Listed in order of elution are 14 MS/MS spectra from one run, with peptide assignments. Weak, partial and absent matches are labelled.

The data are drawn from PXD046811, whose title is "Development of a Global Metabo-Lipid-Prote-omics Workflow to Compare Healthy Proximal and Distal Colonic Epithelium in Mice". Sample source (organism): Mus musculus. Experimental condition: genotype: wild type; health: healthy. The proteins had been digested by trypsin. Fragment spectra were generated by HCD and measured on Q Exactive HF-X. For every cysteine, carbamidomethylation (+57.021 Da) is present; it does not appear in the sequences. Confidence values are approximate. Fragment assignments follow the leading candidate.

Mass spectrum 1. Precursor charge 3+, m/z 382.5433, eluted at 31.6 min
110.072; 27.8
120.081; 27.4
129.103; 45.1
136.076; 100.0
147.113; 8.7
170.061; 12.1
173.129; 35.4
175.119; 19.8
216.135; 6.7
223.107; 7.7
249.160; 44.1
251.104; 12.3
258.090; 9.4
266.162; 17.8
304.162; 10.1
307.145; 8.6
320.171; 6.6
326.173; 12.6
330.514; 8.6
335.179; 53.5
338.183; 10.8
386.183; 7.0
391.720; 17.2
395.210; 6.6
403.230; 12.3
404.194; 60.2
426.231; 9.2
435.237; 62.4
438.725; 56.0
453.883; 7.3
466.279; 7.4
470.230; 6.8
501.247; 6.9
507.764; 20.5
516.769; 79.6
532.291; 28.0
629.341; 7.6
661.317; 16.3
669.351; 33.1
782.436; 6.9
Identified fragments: y1 +K = 147.113 | y2 +C = 307.145 | y3 +P = 404.194 | y4 +K = 532.291 | y5 +H = 669.351 | y5^2 = 335.179 | y6 +I = 782.436 | y6^2 = 391.720 | y7^2 +S = 435.237 | y8^2 +Y = 516.769 | y1-H2O = 129.103 | y7-H2O^2 = 426.231 | y8-H2O^2 = 507.764 | a2 = 249.160 | internal YS-CO = 223.107 | internal YS = 251.104 | internal PC = 258.090 | internal HK = 266.162 | internal SIH-H2O = 320.171 | internal SIH = 338.183 | internal SIHK = 466.279 | internal YSIH = 501.247 | imm. H = 110.072 | imm. Y = 136.076
Best candidate: LYSIHKPCK, probability 99%
Mods: only the fixed ones
Order not shown by the fragments: none

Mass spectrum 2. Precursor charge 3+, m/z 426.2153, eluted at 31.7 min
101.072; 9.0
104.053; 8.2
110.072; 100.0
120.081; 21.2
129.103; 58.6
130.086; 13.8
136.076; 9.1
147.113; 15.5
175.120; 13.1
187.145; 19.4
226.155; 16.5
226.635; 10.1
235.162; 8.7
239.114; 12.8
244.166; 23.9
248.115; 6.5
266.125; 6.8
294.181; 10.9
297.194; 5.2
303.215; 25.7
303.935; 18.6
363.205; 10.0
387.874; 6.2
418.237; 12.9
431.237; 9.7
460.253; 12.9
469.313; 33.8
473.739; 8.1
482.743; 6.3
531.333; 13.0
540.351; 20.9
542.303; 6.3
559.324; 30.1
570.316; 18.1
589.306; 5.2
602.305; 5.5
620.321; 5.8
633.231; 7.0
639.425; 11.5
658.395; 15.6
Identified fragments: y1 +R = 175.120 | y2 +K = 303.215 | y3 +D = 418.237 | y4 +I = 531.333 | y9^3 = 387.874 | b5 = 633.231
Best candidate: DNKDCLIDKR, probability 90%
Mods: only the fixed ones
Order not shown by the fragments: N2-C5

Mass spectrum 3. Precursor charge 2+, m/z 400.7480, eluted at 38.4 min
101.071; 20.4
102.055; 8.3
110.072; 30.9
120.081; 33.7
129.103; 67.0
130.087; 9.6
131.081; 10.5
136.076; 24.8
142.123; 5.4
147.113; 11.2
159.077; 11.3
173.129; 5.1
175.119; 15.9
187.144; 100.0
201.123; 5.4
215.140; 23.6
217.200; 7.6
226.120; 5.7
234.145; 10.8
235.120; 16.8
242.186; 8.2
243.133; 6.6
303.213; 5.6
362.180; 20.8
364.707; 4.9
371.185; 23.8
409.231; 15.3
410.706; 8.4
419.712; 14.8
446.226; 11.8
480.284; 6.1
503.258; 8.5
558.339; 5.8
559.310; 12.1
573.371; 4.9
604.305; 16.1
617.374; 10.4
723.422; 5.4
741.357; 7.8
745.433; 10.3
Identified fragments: y1 +K = 147.113 | y2 +S = 234.145 | y4 +PD = 446.226 | y5 +I = 559.310 | b2 +LK = 242.186 | y1-H2O = 129.103 | y1-NH3 = 130.087
Best candidate: LKIPDSK, probability 90%
Mods: none
Protein match: U8 snoRNA-decapping enzyme (Nudt16, Q6P3D0)
Species: Mus musculus
Order not shown by the fragments: L1-K2, P4-D5

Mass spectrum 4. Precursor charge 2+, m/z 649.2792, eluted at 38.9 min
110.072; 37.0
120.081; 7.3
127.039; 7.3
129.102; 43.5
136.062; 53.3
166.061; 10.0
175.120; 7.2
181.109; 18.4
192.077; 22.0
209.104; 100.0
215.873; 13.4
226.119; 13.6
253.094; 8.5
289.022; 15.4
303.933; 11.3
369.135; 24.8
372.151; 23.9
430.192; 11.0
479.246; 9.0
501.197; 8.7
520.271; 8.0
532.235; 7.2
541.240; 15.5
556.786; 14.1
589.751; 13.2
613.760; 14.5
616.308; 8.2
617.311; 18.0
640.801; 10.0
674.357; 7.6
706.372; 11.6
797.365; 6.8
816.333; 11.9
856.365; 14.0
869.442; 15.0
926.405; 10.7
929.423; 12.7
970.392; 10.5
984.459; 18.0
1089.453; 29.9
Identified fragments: y1 +R = 175.120 | y7 = 856.365 | y9^2 +PQ = 541.240 | y9-H2O^2 = 532.235
Best candidate: SEPQMDSNYAR, probability 90%
Mods: none
Protein match: Myocardin-related transcription factor B (Mrtfb, P59759)
Species: Mus musculus
Order not shown by the fragments: S1-E2, P3-Q4, M5-A10

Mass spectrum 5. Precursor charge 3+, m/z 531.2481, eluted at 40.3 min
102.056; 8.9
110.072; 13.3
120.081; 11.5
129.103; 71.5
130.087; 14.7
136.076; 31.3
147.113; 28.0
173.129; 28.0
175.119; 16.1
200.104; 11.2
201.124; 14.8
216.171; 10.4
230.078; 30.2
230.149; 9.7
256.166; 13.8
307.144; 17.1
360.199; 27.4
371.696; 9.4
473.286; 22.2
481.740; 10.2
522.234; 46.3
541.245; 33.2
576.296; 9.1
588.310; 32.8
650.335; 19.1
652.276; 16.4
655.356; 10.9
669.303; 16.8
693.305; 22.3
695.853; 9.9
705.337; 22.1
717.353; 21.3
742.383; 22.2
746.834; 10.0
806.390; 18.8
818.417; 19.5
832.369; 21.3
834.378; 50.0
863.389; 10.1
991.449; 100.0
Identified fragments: y1 +K = 147.113 | y6 = 650.335 | y13^2 = 746.834 | y1-H2O = 129.103 | y1-NH3 = 130.087 | imm. E = 102.056 | imm. H = 110.072
Best candidate: VSSHCELESSSELK, probability 60%

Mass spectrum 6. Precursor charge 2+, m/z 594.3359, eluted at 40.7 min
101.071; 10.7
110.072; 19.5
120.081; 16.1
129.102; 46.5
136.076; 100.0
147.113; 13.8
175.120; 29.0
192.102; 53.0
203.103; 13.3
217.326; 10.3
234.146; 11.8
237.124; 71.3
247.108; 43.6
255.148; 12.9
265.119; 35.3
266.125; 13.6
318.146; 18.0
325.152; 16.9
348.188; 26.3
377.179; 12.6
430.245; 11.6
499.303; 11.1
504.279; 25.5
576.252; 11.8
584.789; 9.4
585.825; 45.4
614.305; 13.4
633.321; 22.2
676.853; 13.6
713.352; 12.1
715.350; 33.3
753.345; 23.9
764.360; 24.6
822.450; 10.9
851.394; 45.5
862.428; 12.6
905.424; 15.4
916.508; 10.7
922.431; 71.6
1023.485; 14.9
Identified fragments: y1 +R = 175.120 | b8 = 916.508 | y2-NH3 = 255.148 | b4-NH3 = 499.303 | precursor-NH3^2 = 585.825 | imm. Q = 101.071 | imm. F = 120.081
Best candidate: RVFLGQQSPR, probability 60%

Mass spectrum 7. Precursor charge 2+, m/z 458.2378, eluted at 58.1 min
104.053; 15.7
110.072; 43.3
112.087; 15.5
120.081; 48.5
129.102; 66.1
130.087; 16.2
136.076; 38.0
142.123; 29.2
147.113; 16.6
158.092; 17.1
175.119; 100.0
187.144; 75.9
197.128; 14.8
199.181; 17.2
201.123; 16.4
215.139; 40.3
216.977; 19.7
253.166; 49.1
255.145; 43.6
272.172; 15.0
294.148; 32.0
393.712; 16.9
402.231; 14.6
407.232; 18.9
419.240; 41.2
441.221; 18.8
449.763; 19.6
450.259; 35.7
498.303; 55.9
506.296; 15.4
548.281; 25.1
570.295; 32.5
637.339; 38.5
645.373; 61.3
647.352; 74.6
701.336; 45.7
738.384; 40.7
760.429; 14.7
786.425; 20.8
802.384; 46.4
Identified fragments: y1 +K = 147.113 | y2 +M[Oxidation] = 294.148 | y3 +L = 407.232 | y4 +Y = 570.295 | y5 +M = 701.336 | y6 +T = 802.384 | b2 +IT = 215.139 | y1-H2O = 129.102 | y1-NH3 = 130.087 | y4-CH4SO = 506.296 | y5-CH4SO = 637.339 | y6-CH4SO = 738.384 | b2-H2O = 197.128 | a2 = 187.144 | imm. M = 104.053 | imm. Y = 136.076
Best candidate: ITMYLM[Oxidation]K, probability 99%
Mods: oxidation on M6
Protein match: Sulfide:quinone oxidoreductase, mitochondrial (Sqor, Q9R112)
Species: Mus musculus
Order not shown by the fragments: none
Another precursor seems to contribute: LRVEFPR, 2+, precursor 458.77. Ions: y1 = 175.119 | y2 = 272.172 | y3 = 419.240 | b4 = 498.303 | y4 = 548.281 | b5 = 645.373 | y5 = 647.352

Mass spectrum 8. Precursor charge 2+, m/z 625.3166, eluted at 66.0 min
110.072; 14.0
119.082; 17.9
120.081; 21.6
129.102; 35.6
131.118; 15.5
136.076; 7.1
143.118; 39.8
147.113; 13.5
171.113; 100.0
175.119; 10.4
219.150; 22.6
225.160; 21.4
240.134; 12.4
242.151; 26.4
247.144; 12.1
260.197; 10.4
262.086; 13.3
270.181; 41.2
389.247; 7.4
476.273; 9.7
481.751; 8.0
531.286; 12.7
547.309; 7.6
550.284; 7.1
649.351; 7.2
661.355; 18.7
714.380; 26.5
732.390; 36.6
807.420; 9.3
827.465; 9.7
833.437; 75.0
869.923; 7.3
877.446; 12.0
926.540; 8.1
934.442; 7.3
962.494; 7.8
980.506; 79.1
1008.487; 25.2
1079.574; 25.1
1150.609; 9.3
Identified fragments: y1 +K = 147.113 | y7 = 877.446 | y8 +M = 1008.487 | b2 +LQ = 242.151 | y1-H2O = 129.102
Best candidate: LQMCVQTLEK, probability 90%
Mods: only the fixed ones
Protein match: Thyroid hormone receptor interactor 11 (Trip11, B2RY51)
Species: Mus musculus
Order not shown by the fragments: L1-Q2, C4-E9
Another precursor seems to contribute: VAVFTANASEIK, 2+, precursor 625.34. Ions: b2 = 171.113 | y2 = 260.197 | b3 = 270.181 | y4 = 476.273 | y5 = 547.309 | y6 = 661.355 | y7 = 732.390 | y8 = 833.437 | y9 = 980.506 | y10 = 1079.574 | y11 = 1150.609

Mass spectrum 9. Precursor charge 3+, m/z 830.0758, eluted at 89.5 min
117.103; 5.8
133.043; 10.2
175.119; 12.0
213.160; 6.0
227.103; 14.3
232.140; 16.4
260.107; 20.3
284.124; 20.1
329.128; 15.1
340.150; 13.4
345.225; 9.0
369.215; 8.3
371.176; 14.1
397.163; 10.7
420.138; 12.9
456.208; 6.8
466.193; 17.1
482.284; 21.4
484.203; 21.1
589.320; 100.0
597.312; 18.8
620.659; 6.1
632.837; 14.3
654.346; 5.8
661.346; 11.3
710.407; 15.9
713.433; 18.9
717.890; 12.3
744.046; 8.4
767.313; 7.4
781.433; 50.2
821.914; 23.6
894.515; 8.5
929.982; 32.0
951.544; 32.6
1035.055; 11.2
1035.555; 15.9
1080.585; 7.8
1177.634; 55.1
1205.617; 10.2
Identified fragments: y1 +R = 175.119 | y6 = 713.433 | y10 = 1205.617 | y17^2 = 929.982 | y19^2 +PL = 1035.055 | b2 +VC = 260.107 | b3 +C = 420.138 | imm. C(cam) = 133.043 | y19^2 M+1 = 1035.555
Best candidate: VCCPLPEGSALVTFEDPKVVDR, probability 90%
Mods: only the fixed ones
Protein match: Interferon-induced 35 kDa protein homolog (Ifi35, Q9D8C4)
Species: Mus musculus
Order not shown by the fragments: V1-C2, P4-L5, P6-V12, T13-D16, P17-D21

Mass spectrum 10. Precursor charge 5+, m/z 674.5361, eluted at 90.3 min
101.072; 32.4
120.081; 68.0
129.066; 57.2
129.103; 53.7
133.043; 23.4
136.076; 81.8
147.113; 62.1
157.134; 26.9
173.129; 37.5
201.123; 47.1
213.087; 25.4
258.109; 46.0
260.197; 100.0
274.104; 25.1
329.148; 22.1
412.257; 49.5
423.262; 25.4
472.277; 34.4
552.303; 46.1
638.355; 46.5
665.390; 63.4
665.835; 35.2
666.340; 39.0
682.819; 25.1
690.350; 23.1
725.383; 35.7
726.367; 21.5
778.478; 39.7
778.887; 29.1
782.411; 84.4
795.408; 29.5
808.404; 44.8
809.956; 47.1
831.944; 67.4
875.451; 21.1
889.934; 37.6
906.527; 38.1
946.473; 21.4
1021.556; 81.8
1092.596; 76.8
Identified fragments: y1 +K = 147.113 | y2 +L = 260.197 | y4 +PD = 472.277 | y14^2 = 808.404 | y15^2 +Y = 889.934 | y16^2 +L = 946.473 | b2 +LS = 201.123 | b13^2 = 682.819 | y1-H2O = 129.103 | a2 = 173.129 | internal SAD = 274.104 | imm. Y = 136.076
Best candidate: LSGPNNEAMDHVVILYSADKIHDDVYPDLK, probability 90%
Mods: none
Protein match: CAR-like soluble protein (Gm1123, Q1RME4)
Species: Mus musculus
Order not shown by the fragments: L1-S2, G3-V13, S17-Y26, P27-D28
Another precursor seems to contribute: GAEADQIIEYLK, 2+, precursor 675.35. Ions: b2 = 129.066 | b3 = 258.109 | b4 = 329.148 | y3 = 423.262 | y4 = 552.303 | y5 = 665.390 | y7 = 906.527 | y8 = 1021.556 | y9 = 1092.596

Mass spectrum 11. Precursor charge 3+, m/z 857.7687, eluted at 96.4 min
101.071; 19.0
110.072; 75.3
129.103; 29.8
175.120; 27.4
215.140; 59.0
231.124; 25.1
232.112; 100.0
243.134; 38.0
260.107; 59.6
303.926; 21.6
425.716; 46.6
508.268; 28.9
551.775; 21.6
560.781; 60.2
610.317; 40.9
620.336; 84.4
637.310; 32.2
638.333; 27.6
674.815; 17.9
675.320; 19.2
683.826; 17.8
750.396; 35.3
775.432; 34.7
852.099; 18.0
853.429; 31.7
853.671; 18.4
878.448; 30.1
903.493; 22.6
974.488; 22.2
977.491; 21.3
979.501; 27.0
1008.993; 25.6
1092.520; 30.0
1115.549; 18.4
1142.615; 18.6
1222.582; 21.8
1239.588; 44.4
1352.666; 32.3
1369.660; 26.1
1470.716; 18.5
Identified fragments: y7 = 775.432 | y9 +DS = 977.491 | y10 +D = 1092.520 | y11 +F = 1239.588 | y12 +I = 1352.666 | y18^2 = 1008.993 | y20^2 +NV = 1115.549 | b2 +EI = 243.134 | b10^2 = 560.781 | b11^2 +V = 610.317 | y1-H2O = 129.103 | b10-H2O^2 = 551.775 | a2 = 215.140 | precursor-NH3^3 = 852.099 | imm. Q = 101.071 | imm. H = 110.072
Best candidate: EIVNVGHSFHVIFDDSSNQSVLK, probability 90%
Mods: none
Protein match: Carbonic anhydrase 1 (Ca1, P13634)
Species: Mus musculus
Order not shown by the fragments: E1-I2, N4-V5, G6-H10, D15-S16, S17-K23
Another precursor seems to contribute: CVIKHPNGTQETILLNHTFNETQIEWFR, 4+, precursor 857.18. Ions: y1 = 175.120 | b2 = 260.107 | y3 = 508.268 | y4 = 637.310 | y5 = 750.396 | y6 = 878.448 | y7 = 979.501 | y9 = 1222.582 | y10 = 1369.660

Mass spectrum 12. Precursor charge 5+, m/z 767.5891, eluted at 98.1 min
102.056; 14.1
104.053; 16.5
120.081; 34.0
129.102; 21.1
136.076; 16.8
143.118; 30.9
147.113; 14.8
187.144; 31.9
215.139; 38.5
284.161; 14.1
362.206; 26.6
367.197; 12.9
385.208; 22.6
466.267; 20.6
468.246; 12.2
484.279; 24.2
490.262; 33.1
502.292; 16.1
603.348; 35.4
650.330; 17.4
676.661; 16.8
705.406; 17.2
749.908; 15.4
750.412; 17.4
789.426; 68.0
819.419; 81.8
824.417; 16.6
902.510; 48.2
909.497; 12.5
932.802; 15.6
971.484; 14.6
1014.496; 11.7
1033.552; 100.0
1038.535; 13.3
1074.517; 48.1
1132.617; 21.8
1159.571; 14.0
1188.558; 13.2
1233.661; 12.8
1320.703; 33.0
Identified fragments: y1 +K = 147.113 | y3 +GY = 367.197 | y4 +T = 468.246 | y7 +DQI = 824.417 | y14^2 = 819.419 | y24^3 = 932.802 | b8 = 705.406 | b10 +FG = 909.497 | b11 +E = 1038.535 | y1-H2O = 129.102 | a2 = 143.118 | imm. E = 102.056 | imm. F = 120.081 | imm. Y = 136.076
Best candidate: GIVGHVAAFGEPLNIKDAYEDPRFNAEVDQITGYK, probability 60%
Another precursor seems to contribute: LTSTVMLWLQTNK, 2+, precursor 767.93. Ions: b2 = 215.139 | y3 = 362.206 | y4 = 490.262 | b5 = 502.292 | y5 = 603.348 | y6 = 789.426 | y7 = 902.510 | y8 = 1033.552 | y9 = 1132.617 | y10 = 1233.661 | y11 = 1320.703

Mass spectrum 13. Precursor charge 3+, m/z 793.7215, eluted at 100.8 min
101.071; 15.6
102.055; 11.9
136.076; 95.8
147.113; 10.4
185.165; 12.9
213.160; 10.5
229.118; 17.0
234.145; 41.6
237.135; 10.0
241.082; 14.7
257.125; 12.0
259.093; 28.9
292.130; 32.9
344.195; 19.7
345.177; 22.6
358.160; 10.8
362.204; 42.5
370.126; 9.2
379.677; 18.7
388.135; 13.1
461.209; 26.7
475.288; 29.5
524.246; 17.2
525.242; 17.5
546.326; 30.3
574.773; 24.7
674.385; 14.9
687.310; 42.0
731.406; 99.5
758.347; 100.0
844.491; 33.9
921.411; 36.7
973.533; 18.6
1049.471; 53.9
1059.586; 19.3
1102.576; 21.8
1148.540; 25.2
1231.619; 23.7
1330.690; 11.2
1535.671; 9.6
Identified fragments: y1 +K = 147.113 | y2 +S = 234.145 | y3 +Q = 362.204 | y4 +I = 475.288 | y5 +A = 546.326 | y6 +Q = 674.385 | y7 +G = 731.406 | y8 +I = 844.491 | y9 +E = 973.533 | y10 +E = 1102.576 | y11 +E = 1231.619 | y12 +V = 1330.690 | b2 +HV = 237.135 | b5 +DTA = 524.246 | b6 +Y = 687.310 | b7 +A = 758.347 | b7^2 = 379.677 | b8 +Y = 921.411 | b8^2 = 461.209 | b9 +Q = 1049.471 | b9^2 = 525.242 | b10 +V = 1148.540 | b10^2 = 574.773 | b13 +EEE = 1535.671 | y3-H2O = 344.195 | y3-NH3 = 345.177 | internal VE = 229.118 | internal EE-H2O = 241.082 | internal GQA = 257.125 | internal EE = 259.093 | internal YQ = 292.130 | internal VEE = 358.160 | internal EEE-H2O = 370.126 | internal EEE = 388.135 | imm. Q = 101.071 | imm. E = 102.055 | imm. Y = 136.076
Best candidate: HVDTAYAYQVEEEIGQAIQSK, probability 99%
Mods: none
Order not shown by the fragments: H1-V2, D3-A5

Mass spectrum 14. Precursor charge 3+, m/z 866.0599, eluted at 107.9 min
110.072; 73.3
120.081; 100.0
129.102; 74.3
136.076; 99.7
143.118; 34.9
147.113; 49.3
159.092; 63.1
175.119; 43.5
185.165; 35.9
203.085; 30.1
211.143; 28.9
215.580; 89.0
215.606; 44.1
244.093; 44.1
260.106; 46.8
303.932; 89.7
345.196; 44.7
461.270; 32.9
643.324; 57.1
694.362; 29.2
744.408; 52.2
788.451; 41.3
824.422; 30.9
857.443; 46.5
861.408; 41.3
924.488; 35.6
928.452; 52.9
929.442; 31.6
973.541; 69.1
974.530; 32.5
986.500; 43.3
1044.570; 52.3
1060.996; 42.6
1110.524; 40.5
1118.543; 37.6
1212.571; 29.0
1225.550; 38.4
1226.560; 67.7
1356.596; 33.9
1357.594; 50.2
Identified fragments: y1 +R = 175.119 | y6 = 861.408 | y9 +SGI = 1118.543 | b5 = 643.324 | b8 +PFV = 986.500 | imm. H = 110.072 | imm. F = 120.081
Best candidate: [Gln->pyro-Glu]-QRDFLPFVCDGCSGIFCLEHR, probability 90%
Mods: cyclisation to pyroglutamate on the N-terminus
Protein match: AN1-type zinc finger protein 1 (Zfand1, Q8BFR6)
Species: Mus musculus
Order not shown by the fragments: Q1-L5, P6-V8, C9-C12, S13-I15, F16-H20